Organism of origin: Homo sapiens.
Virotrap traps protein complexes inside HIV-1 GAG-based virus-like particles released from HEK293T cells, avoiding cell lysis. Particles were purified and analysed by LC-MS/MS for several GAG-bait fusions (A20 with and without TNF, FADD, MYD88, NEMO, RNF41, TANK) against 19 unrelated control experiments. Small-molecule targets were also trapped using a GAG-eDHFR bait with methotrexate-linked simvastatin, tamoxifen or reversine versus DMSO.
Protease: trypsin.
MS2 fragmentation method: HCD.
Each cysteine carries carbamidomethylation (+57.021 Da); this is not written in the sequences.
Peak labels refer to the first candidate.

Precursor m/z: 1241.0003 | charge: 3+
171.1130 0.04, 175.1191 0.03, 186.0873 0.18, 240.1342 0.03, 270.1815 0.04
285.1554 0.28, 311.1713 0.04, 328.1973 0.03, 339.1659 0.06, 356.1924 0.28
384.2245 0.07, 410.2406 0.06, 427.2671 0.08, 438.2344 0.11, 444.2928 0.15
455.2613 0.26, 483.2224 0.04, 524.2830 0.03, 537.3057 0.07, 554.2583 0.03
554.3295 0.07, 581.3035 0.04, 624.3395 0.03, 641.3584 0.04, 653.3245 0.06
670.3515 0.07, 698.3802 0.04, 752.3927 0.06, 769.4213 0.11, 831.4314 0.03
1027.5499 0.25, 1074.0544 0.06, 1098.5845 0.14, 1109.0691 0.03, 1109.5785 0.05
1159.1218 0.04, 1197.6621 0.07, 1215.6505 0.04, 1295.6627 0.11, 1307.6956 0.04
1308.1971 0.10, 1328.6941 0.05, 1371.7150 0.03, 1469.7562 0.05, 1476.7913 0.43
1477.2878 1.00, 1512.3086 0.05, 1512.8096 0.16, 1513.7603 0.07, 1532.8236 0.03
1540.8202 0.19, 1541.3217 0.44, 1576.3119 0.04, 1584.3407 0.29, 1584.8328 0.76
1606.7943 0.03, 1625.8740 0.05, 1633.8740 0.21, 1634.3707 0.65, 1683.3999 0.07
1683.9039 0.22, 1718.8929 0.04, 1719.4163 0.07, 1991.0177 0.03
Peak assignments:
175.12: y1 +R
444.29: y4 +VGI
831.43: y8
1027.55: y10 +PV
1098.58: y11 +A
1197.66: y12 +V
1328.69: y13 +M
1718.89: y16 +INY
1109.07: y21^2+
1307.70: y25^2+
1371.72: y26^2+ +Q
1476.79: y28^2+ +PL
1512.31: y29^2+ +A
1540.82: y30^2+ +G
1584.34: y31^2+ +S
1633.87: y32^2+ +V
1683.40: y33^2+ +V
186.09: b2 +AN
285.16: b3 +V
356.19: b4 +A
455.26: b5 +V
554.33: b6 +V
641.36: b7 +S
698.38: b8 +G
769.42: b9 +A
328.20: y3-NH3
427.27: y4-NH3
339.17: b4-NH3
438.23: b5-NH3
537.31: b6-NH3
624.34: b7-NH3
752.39: b9-NH3
171.11: internal VA
270.18: internal VAV
384.22: internal NVAV
410.24: internal APLQ
524.28: internal PLQGQ
1109.58: y21^2+ isotope
1308.20: y25^2+ isotope
1477.29: y28^2+ isotope
1512.81: y29^2+ isotope
1541.32: y30^2+ isotope
1584.83: y31^2+ isotope
1634.37: y32^2+ isotope
1683.90: y33^2+ isotope
Top hit: ANVAVVSGAPLQGQLVARPSSINYMVAPVTGNDVGIR
Posterior probability: 0.98
Modifications: none | Monoisotopic mass: 3719.9781 Da | Precursor mass error: +0.3 ppm | Matched intensity: 89% | Taxon: Homo sapiens | Measured neutral mass: 3719.979 Da